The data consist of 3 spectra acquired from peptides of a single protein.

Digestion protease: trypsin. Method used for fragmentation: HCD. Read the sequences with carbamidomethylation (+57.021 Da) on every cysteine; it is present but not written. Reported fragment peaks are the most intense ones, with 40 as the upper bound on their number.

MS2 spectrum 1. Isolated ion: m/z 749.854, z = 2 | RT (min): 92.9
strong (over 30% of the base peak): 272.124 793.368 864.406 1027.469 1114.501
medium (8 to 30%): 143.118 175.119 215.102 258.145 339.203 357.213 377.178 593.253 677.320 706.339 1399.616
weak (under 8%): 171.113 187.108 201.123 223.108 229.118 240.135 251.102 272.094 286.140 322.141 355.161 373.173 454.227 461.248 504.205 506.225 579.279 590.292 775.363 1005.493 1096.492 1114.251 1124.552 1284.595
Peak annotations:
175.119,y1
377.178,y3
506.225,y4
593.253,y5
864.406,y8
1027.469,y9
1114.501,y10
1284.595,y12
215.102,b2
272.124,b3
706.339,b7
793.368,b8
1096.492,y10-H2O
454.227,b5-H2O
775.363,b8-H2O
187.108,a2
143.118,internal-GI-CO
171.113,internal-GI
201.123,internal-IS
223.108,internal-SY-CO
240.135,internal-GIS-H2O
251.102,internal-SY
258.145,internal-GIS
286.140,internal-DGI
322.141,internal-SYA
373.173,internal-DGIS
Top candidate: VDGISYASLSESDR
ID confidence: high
Not ruled out: nothing close

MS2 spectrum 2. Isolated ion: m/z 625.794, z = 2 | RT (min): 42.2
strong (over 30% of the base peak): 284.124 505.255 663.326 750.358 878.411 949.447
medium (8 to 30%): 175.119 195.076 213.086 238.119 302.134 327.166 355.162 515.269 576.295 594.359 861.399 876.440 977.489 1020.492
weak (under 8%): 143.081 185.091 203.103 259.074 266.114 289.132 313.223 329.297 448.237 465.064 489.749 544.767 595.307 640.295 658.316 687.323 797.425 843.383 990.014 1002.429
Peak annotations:
175.119,y1
448.237,y4
505.255,y5
576.295,y6
663.326,y7
750.358,y8
878.411,y9
949.447,y10
1020.492,y11
302.134,b3
289.132,y2-NH3
861.399,y9-NH3
213.086,b2-H2O
284.124,b3-H2O
355.162,b4-H2O
203.103,a2
143.081,internal-AA
Top candidate: ETAAQSSAGAAMR
ID confidence: high
Not ruled out: nothing close

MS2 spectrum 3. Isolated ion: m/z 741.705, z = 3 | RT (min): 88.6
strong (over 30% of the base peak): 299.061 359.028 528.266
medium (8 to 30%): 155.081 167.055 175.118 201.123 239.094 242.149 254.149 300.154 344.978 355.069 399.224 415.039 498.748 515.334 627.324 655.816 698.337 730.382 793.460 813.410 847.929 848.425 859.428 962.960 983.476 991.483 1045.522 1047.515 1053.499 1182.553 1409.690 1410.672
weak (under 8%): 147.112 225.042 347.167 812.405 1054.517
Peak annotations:
175.118,y1
347.167,y3
730.382,y7
859.428,y8
498.748,y9^2
1053.499,y10
1182.553,y11
1409.690,y13
812.405,y15^2
847.929,y16^2
962.960,y18^2
991.483,y19^2
242.149,b2
300.154,internal-LEG
Top candidate: IQGTEATINLEGHEGLNVGDR
ID confidence: high
Not ruled out: nothing close

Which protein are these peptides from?
Uncharacterized protein (Bd0962, Q6MP98, Bdellovibrio bacteriovorus).

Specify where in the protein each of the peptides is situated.
IQGTEATINLEGHEGLNVGDR (23-43), ETAAQSSAGAAMR (96-108), VDGISYASLSESDR (109-122).

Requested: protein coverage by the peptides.
They cover 48 of 266 residues (18%).